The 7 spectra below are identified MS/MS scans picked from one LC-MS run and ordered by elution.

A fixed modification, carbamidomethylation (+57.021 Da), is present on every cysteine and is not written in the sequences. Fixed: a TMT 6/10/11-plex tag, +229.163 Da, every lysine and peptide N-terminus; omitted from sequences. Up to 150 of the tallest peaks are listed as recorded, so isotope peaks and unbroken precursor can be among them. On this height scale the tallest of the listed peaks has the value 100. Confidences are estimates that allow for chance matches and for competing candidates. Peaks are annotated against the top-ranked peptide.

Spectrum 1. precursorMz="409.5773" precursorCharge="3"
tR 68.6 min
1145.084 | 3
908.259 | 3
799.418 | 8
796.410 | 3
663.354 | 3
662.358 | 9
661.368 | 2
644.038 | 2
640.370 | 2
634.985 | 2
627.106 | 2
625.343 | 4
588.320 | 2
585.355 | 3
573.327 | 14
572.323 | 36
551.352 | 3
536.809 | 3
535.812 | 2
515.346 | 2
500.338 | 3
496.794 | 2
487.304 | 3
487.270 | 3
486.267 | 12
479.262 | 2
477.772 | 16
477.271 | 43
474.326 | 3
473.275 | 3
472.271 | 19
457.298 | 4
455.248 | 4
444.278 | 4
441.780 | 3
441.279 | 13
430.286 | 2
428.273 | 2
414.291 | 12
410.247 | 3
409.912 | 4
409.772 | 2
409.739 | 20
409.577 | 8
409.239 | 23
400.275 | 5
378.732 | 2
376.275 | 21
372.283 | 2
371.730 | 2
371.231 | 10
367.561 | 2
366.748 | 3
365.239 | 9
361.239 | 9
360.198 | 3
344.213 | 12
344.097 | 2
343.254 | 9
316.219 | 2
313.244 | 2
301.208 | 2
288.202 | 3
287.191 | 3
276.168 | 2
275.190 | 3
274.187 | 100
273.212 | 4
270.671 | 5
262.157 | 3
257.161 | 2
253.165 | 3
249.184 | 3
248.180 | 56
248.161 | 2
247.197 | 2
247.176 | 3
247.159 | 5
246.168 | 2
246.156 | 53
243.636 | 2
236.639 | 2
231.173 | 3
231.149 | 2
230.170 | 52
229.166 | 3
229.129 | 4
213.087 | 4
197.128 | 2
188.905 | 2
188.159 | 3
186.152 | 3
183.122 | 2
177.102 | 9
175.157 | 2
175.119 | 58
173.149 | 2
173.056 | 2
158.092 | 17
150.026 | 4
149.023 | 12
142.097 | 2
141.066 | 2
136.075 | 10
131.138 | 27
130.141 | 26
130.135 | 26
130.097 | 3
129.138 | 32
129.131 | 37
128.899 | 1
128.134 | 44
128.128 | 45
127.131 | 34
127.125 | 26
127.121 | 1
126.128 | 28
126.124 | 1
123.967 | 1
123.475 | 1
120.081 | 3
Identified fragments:
126.124 → reporter
126.128 → reporter
127.121 → reporter
127.125 → reporter
127.131 → reporter
128.128 → reporter
128.134 → reporter
129.131 → reporter
129.138 → reporter
130.135 → reporter
130.141 → reporter
131.138 → reporter
158.092 → y1-NH3
175.119 → y1
230.170 → cleaved tag
231.173 → cleaved tag isotope
243.636 → y4^2+
257.161 → y2-NH3
274.187 → y2
275.190 → y2 isotope
316.219 → a1
344.213 → b1
371.231 → b4^2+
371.730 → b4^2+ isotope
409.577 → parent^3+
409.912 → parent^3+ isotope
410.247 → parent^3+ 2nd isotope
444.278 → a2
455.248 → b2-NH3
472.271 → b2
473.275 → b2 isotope
477.271 → b6^2+
477.772 → b6^2+ isotope
486.267 → y4
487.270 → y4 isotope
585.355 → b3
625.343 → y5-NH3
Putative peptide: NQIRPDVR
Match probability: 99%
PTMs: only the fixed ones
Formula: C49[13C]4H92N17[15N]O15
Intensity explained: 59%
Observed mass: 1225.710 Da

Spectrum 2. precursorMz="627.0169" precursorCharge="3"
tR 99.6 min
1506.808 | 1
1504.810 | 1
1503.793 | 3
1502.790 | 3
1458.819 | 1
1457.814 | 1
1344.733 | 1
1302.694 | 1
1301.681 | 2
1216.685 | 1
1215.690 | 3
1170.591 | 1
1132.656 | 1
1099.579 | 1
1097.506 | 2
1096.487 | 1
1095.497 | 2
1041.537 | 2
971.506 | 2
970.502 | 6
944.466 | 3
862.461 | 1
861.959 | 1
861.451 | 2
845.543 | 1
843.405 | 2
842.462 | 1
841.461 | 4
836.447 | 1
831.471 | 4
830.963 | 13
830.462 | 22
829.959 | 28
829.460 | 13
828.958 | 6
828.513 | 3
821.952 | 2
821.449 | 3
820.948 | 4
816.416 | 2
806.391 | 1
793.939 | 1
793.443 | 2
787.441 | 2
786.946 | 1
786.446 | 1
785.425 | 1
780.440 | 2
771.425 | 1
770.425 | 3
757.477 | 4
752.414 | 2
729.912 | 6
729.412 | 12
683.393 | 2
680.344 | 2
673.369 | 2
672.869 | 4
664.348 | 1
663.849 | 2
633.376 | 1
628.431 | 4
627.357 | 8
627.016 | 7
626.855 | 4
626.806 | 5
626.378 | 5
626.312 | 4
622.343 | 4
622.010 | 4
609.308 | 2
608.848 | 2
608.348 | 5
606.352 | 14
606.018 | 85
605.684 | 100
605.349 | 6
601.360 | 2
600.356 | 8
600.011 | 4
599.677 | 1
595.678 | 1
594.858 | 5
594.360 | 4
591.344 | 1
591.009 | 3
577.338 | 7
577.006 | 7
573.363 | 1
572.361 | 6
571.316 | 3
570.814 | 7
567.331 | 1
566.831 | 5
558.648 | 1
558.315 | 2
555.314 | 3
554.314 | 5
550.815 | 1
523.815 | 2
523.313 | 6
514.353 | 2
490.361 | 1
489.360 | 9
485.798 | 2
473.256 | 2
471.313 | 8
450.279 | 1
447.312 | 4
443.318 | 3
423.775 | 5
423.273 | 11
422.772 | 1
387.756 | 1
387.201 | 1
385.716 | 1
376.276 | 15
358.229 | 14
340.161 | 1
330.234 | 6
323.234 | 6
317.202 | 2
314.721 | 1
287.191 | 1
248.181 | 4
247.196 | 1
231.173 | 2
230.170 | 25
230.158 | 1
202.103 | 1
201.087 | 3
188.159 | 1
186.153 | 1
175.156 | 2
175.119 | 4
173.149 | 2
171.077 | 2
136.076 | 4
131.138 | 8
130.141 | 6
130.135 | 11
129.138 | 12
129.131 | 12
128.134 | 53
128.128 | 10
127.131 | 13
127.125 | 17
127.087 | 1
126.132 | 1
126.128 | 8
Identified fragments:
126.128 → reporter
126.132 → reporter
127.125 → reporter
127.131 → reporter
128.128 → reporter
128.134 → reporter
129.131 → reporter
129.138 → reporter
130.135 → reporter
130.141 → reporter
131.138 → reporter
230.170 → cleaved tag
231.173 → cleaved tag isotope
314.721 → y3-NH3^2+
323.234 → y3^2+
330.234 → a1
358.229 → b1
376.276 → y1
387.756 → y4^2+
423.273 → y5^2+
423.775 → y5^2+ isotope
443.318 → a2
471.313 → b2
489.360 → y2
490.361 → y2 isotope
523.313 → y7^2+
523.815 → y7^2+ isotope
558.315 → y8-NH3^2+
566.831 → y8^2+
567.331 → y8^2+ isotope
572.361 → a3
573.363 → a3 isotope
600.356 → b3
601.360 → b3 isotope
605.684 → parent-CH4SO^3+
606.018 → parent-CH4SO^3+ isotope
606.352 → parent-CH4SO^3+ 2nd isotope
627.016 → parent^3+
683.393 → b4-CH4SO
757.477 → y4-NH3
770.425 → b5-CH4SO
771.425 → b5-CH4SO isotope
816.416 → b5-H2O
828.513 → y5-NH3
841.461 → b6-CH4SO
842.462 → b6-CH4SO isotope
845.543 → y5
970.502 → b7-CH4SO
971.506 → b7-CH4SO isotope
1041.537 → b8-CH4SO
1132.656 → y8
1170.591 → b9-CH4SO
1215.690 → y9-CH4SO
1216.685 → y9-CH4SO isotope
1344.733 → y10-CH4SO
1457.814 → y11-CH4SO
1458.819 → y11-CH4SO isotope
Putative peptide: QLEM(+15.99)SAEAERLK
Match probability: 99%
PTMs: oxidation on M4
Formula: C74[13C]8H141N19[15N]2O26S
Intensity explained: 63%
Observed mass: 1878.029 Da

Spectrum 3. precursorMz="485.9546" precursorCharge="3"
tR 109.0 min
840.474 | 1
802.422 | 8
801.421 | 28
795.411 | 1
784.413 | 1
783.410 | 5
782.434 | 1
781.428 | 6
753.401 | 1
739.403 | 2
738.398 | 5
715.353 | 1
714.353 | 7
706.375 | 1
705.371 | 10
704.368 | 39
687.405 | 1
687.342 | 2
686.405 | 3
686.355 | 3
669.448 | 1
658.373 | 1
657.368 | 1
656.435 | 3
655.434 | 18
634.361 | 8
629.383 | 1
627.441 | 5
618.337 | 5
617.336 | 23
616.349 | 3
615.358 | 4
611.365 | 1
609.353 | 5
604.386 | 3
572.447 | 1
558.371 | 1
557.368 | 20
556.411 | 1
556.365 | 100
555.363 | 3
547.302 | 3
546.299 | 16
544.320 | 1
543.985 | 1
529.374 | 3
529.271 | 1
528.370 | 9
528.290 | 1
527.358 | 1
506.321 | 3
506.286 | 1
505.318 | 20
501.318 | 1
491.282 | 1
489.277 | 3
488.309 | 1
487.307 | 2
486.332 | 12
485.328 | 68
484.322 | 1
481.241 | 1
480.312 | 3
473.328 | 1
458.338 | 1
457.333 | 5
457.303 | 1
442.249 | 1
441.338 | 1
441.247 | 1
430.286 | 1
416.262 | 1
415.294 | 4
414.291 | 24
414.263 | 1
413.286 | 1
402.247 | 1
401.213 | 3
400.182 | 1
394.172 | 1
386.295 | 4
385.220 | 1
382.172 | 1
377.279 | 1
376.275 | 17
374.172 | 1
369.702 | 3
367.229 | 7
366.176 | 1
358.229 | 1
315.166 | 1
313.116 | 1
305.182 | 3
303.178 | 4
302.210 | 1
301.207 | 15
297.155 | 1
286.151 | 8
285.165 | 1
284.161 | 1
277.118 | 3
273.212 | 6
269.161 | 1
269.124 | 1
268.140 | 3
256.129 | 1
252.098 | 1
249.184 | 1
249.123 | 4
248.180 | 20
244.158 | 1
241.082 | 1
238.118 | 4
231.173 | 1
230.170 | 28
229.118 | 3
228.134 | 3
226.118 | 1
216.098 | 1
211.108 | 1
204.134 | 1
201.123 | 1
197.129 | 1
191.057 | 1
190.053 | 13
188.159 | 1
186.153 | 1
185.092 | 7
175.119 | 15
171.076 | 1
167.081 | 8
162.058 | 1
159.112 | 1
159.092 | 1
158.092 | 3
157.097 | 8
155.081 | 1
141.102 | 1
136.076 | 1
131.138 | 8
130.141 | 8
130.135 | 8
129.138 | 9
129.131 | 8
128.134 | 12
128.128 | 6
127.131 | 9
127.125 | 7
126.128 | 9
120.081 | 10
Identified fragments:
126.128 → reporter
127.125 → reporter
127.131 → reporter
128.128 → reporter
128.134 → reporter
129.131 → reporter
129.138 → reporter
130.135 → reporter
130.141 → reporter
131.138 → reporter
157.097 → PS-CO internal
158.092 → y1-NH3
167.081 → PS-H2O internal
175.119 → y1
185.092 → PS internal
197.129 → VP internal
216.098 → SAG internal
228.134 → VQ internal
230.170 → cleaved tag
231.173 → cleaved tag isotope
238.118 → PSA-H2O internal
256.129 → PSA internal
273.212 → a1
284.161 → VPS internal
285.165 → y2-H2O
286.151 → y2-NH3
297.155 → SVQ-H2O internal
301.207 → b1
302.210 → b1 isotope
303.178 → y2
315.166 → SVQ internal
385.220 → y3-NH3
386.295 → a2
400.182 → PSAGS internal
401.213 → y8^2+
402.247 → y3
414.291 → b2
415.294 → b2 isotope
457.333 → a3
458.338 → a3 isotope
489.277 → y4
528.290 → y5-H2O
528.370 → a4
529.271 → y5-NH3
529.374 → a4 isotope
546.299 → y5
547.302 → y5 isotope
556.365 → b4
557.368 → b4 isotope
558.371 → b4 2nd isotope
617.336 → y6
618.337 → y6 isotope
627.441 → a5
655.434 → b5
656.435 → b5 isotope
686.355 → y7-H2O
687.342 → y7-NH3
704.368 → y7
705.371 → y7 isotope
706.375 → y7 2nd isotope
783.410 → y8-H2O
784.413 → y8-H2O isotope
801.421 → y8
802.422 → y8 isotope
Putative peptide: ALAAVPSAGSVQR
Match probability: 99%
PTMs: only the fixed ones
Formula: C60[13C]4H111N18[15N]O19
Intensity explained: 65%
Observed mass: 1454.842 Da

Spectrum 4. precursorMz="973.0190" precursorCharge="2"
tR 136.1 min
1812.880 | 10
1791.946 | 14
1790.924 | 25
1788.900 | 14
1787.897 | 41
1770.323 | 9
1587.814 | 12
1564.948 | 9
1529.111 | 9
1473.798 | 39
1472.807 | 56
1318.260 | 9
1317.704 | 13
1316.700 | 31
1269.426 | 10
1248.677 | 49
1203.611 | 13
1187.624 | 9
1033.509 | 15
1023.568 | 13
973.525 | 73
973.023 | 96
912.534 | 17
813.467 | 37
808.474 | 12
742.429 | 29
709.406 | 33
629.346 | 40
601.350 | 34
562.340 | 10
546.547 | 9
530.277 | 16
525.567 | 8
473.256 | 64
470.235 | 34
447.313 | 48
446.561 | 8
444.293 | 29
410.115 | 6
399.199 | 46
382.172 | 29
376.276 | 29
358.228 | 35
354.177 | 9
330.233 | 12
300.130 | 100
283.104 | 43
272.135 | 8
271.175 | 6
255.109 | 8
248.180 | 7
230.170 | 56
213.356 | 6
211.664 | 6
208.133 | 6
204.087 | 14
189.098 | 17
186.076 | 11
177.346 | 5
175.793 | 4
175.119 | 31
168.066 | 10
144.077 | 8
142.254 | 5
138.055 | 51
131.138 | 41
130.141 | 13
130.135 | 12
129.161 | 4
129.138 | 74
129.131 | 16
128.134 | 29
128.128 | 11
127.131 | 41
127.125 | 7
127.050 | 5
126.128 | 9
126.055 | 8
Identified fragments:
126.128 → reporter
127.125 → reporter
127.131 → reporter
128.128 → reporter
128.134 → reporter
129.131 → reporter
129.138 → reporter
130.135 → reporter
130.141 → reporter
131.138 → reporter
175.119 → y1
230.170 → cleaved tag
271.175 → y2-NH3
330.233 → a1
358.228 → b1
444.293 → y4
473.256 → b2
530.277 → b3
601.350 → a4
629.346 → b4
742.429 → b5
813.467 → b6
912.534 → b7
973.023 → parent^2+
973.525 → parent^2+ isotope
1033.509 → y9
1203.611 → y11
1316.700 → y12
1317.704 → y12 isotope
1587.814 → y15
Putative peptide: QDGVLAVTCAQEGVIR
Match probability: 99%
PTMs: only the fixed ones
Formula: C79[13C]4H142N23[15N]O27S
Intensity explained: 50%
Observed mass: 1944.023 Da

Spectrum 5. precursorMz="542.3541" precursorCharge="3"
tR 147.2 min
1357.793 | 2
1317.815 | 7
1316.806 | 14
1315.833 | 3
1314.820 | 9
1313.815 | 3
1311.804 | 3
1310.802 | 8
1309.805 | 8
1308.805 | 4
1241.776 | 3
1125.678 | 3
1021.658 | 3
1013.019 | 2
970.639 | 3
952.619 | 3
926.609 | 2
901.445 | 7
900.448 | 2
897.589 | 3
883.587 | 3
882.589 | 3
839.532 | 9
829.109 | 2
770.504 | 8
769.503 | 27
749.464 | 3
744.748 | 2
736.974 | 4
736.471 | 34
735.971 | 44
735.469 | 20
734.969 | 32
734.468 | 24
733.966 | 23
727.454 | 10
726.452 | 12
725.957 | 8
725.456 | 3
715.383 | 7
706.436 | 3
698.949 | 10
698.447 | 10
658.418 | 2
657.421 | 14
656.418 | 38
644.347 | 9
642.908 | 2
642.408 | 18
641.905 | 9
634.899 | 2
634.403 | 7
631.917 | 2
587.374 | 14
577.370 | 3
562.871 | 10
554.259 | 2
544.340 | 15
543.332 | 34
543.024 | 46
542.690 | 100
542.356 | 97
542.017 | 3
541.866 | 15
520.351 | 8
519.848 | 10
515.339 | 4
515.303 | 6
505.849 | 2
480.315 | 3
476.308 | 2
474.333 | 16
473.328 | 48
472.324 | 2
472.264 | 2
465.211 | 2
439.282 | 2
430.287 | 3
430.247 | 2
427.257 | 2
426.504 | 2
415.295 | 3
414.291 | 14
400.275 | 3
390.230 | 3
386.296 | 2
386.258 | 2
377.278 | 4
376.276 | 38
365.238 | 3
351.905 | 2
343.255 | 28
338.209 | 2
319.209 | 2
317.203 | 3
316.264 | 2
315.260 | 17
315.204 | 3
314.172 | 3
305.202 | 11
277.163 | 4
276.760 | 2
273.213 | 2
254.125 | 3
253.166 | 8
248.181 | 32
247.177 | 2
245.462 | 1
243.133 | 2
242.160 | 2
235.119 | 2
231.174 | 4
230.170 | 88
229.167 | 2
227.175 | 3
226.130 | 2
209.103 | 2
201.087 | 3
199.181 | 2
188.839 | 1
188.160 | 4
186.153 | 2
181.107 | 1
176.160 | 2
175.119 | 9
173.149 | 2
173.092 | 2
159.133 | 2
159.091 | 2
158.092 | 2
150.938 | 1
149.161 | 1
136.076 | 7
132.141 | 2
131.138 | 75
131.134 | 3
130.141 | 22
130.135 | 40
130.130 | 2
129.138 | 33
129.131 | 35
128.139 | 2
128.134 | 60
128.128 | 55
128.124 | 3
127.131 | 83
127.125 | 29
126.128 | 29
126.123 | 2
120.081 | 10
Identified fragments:
126.123 → reporter
126.128 → reporter
127.125 → reporter
127.131 → reporter
128.124 → reporter
128.128 → reporter
128.134 → reporter
128.139 → reporter
129.131 → reporter
129.138 → reporter
130.130 → reporter
130.135 → reporter
130.141 → reporter
131.134 → reporter
131.138 → reporter
132.141 → reporter isotope
230.170 → cleaved tag
231.174 → cleaved tag isotope
314.172 → AEL internal
315.260 → a1
316.264 → a1 isotope
343.255 → b1
376.276 → y1
377.278 → y1 isotope
386.296 → a2
414.291 → b2
415.295 → b2 isotope
427.257 → AELL internal
473.328 → y2
474.333 → y2 isotope
515.339 → a3
519.848 → b7^2+
520.351 → b7^2+ isotope
542.356 → parent^3+
542.690 → parent^3+ isotope
543.024 → parent^3+ 2nd isotope
587.374 → y3
641.905 → y9^2+
656.418 → b4
657.421 → b4 isotope
658.418 → b4 2nd isotope
726.452 → y4-NH3
727.454 → y4-NH3 isotope
769.503 → b5
770.504 → b5 isotope
839.532 → y5-NH3
882.589 → b6
952.619 → y6-NH3
1021.658 → b7-NH3
Putative peptide: LAELLLRNPK
Match probability: 99%
PTMs: only the fixed ones
Formula: C69[13C]8H135N17[15N]2O18
Intensity explained: 65%
Observed mass: 1624.040 Da

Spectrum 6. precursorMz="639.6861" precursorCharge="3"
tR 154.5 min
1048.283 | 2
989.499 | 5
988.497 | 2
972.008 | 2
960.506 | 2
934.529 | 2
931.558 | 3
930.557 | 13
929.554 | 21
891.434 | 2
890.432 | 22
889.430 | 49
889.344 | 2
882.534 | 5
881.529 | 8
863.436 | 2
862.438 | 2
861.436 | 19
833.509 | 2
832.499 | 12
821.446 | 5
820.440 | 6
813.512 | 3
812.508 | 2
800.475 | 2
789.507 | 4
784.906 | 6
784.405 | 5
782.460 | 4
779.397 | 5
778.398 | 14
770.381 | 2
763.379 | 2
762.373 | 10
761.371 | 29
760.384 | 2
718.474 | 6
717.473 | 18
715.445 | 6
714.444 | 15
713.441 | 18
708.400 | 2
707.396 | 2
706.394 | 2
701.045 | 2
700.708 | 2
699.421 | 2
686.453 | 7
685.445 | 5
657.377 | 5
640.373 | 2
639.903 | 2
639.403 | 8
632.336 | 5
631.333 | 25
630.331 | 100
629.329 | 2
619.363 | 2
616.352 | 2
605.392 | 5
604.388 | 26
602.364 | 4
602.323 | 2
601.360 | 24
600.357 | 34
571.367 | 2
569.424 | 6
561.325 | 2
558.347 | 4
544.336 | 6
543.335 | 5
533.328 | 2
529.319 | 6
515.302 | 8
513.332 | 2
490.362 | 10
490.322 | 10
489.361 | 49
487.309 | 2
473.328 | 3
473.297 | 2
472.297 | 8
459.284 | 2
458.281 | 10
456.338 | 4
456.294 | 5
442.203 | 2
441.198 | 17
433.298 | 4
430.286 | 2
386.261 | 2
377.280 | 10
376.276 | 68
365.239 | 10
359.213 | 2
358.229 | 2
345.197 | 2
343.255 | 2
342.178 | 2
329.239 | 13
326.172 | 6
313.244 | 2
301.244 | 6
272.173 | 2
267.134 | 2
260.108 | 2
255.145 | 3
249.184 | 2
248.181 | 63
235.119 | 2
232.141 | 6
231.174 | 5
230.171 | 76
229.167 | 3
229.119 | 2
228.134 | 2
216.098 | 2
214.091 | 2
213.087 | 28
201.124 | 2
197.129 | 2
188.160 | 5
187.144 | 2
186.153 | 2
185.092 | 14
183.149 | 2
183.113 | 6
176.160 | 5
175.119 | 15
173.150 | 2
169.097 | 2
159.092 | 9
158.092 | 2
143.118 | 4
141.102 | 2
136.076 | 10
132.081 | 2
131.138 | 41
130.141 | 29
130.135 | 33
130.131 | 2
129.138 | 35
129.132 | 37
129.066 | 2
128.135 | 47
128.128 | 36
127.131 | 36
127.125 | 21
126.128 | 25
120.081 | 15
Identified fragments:
126.128 → reporter
127.125 → reporter
127.131 → reporter
128.128 → reporter
128.135 → reporter
129.132 → reporter
129.138 → reporter
130.131 → reporter
130.135 → reporter
130.141 → reporter
131.138 → reporter
185.092 → PD-CO internal
197.129 → VP internal
201.124 → DL-CO internal
213.087 → PD internal
214.091 → PD internal isotope
228.134 → QV internal
229.119 → DL internal
230.171 → cleaved tag
231.174 → cleaved tag isotope
260.108 → MQ internal
301.244 → a1
326.172 → PDL internal
329.239 → b1
376.276 → y1
377.280 → y1 isotope
430.286 → a2
441.198 → PDLD internal
442.203 → PDLD internal isotope
458.281 → b2
459.284 → b2 isotope
487.309 → a3
489.361 → y2
490.362 → y2 isotope
515.302 → b3
604.388 → y3
605.392 → y3 isotope
630.331 → b4
631.333 → b4 isotope
632.336 → b4 2nd isotope
717.473 → y4
718.474 → y4 isotope
761.371 → b5
762.373 → b5 isotope
763.379 → b5 2nd isotope
832.499 → y5
833.509 → y5 isotope
861.436 → a6
862.438 → a6 isotope
863.436 → a6 2nd isotope
889.430 → b6
890.432 → b6 isotope
891.434 → b6 2nd isotope
929.554 → y6
930.557 → y6 isotope
931.558 → y6 2nd isotope
960.506 → a7
988.497 → b7
Putative peptide: VEGDMQVPDLDIK
Match probability: 99%
PTMs: only the fixed ones
Formula: C78[13C]8H143N17[15N]2O27S
Intensity explained: 68%
Observed mass: 1916.036 Da

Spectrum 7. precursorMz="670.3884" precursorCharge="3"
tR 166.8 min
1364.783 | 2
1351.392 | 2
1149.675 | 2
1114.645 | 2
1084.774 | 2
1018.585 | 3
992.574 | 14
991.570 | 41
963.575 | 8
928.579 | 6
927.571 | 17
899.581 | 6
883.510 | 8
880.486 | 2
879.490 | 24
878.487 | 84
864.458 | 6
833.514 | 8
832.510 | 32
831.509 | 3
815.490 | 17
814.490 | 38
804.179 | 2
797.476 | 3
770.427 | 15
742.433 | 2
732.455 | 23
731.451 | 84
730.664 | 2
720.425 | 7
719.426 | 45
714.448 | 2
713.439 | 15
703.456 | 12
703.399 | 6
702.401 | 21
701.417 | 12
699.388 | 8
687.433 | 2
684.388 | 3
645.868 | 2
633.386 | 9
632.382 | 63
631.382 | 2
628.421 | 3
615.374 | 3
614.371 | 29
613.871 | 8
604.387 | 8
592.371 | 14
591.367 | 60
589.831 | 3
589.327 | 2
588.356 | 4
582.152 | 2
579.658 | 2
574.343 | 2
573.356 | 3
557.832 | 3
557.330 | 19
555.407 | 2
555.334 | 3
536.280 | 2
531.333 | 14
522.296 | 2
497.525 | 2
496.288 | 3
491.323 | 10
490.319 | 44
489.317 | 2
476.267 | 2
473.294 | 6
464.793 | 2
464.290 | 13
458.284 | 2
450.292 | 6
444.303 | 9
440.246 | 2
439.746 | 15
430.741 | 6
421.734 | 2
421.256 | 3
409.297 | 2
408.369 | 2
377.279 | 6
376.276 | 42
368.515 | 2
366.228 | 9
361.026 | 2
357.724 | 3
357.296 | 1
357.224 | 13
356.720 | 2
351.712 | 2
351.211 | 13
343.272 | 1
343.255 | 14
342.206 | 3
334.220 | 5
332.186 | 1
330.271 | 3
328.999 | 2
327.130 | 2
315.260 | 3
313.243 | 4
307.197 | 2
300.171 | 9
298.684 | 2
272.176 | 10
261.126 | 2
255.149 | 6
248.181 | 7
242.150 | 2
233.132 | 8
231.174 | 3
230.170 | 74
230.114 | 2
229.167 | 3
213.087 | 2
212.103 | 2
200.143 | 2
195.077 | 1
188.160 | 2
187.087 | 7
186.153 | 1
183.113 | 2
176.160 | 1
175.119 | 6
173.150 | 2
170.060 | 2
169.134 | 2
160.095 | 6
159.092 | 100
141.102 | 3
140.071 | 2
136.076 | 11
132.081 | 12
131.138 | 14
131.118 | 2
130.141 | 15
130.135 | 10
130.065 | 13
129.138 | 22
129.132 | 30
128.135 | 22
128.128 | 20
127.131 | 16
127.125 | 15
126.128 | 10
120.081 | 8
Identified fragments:
126.128 → reporter
127.125 → reporter
127.131 → reporter
128.128 → reporter
128.135 → reporter
129.132 → reporter
129.138 → reporter
130.135 → reporter
130.141 → reporter
131.138 → reporter
159.092 → imm W
160.095 → imm W isotope
212.103 → QT-H2O internal
230.114 → QT internal
230.170 → cleaved tag
231.174 → cleaved tag isotope
233.132 → M(+15.99)L-CO internal
242.150 → LQ internal
261.126 → M(+15.99)L internal
272.176 → LW-CO internal
300.171 → LW internal
315.260 → a1
343.255 → b1
351.211 → y4-H2O^2+
351.712 → y4-H2O^2+ isotope
376.276 → y1
377.279 → y1 isotope
444.303 → b2
473.294 → y2-NH3
490.319 → y2
491.323 → y2 isotope
531.333 → b3
557.330 → y7-H2O^2+
557.832 → y7-H2O^2+ isotope
573.356 → y3-H2O
574.343 → y3-NH3
591.367 → y3
592.371 → y3 isotope
604.387 → a4
614.371 → b4-H2O
615.374 → b4-H2O isotope
632.382 → b4
633.386 → b4 isotope
701.417 → y4-H2O
702.401 → y4-NH3
703.399 → y4-NH3 isotope
703.456 → a5
713.439 → b5-H2O
714.448 → b5-H2O isotope
719.426 → y4
720.425 → y4 isotope
731.451 → b5
732.455 → b5 isotope
814.490 → b6-CH4SO
815.490 → b6-CH4SO isotope
832.510 → y5
833.514 → y5 isotope
878.487 → b6
879.490 → b6 isotope
880.486 → b6 2nd isotope
927.571 → b7-CH4SO
928.579 → b7-CH4SO isotope
963.575 → a7
991.570 → b7
992.574 → b7 isotope
1018.585 → y6
1114.645 → y7-NH3
Putative peptide: LTSTVM(+15.99)LWLQTNK
Match probability: 99%
PTMs: oxidation on M6
Formula: C85[13C]8H155N19[15N]2O25S
Intensity explained: 80%
Observed mass: 2008.143 Da

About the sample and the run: Derived from Homo sapiens. Conditions of this sample: material: lung tissue; clinical group: never-smoker lung adenocarcinoma without EGFR or ALK alteration; extract: tryptic peptides, high-pH reversed-phase fraction, global proteome; fraction: 6. Proteins were cut into peptides with trypsin. Instrument and fragmentation method: Q Exactive, HCD.